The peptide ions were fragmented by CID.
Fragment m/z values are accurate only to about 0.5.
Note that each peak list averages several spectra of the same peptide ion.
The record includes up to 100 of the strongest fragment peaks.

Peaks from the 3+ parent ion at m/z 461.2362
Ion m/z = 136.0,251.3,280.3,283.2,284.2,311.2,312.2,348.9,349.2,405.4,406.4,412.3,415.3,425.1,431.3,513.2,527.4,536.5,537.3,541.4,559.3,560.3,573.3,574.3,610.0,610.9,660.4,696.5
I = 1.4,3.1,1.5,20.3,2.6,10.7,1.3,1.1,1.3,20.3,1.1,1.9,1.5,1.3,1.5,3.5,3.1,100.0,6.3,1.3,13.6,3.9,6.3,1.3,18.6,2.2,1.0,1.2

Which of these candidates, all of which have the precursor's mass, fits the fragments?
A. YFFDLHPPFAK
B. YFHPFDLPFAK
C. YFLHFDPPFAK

YFFDLHPPFAK (A).

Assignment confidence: confident
Interpreted peaks:
  283.2 a2
  311.2 b2
  405.4 y7++
  527.4 y9-H2O++
  536.5 y9++
  559.3 y5
  560.3 y5 isotope
  573.3 b4
  574.3 b4 isotope
  610.0 y10++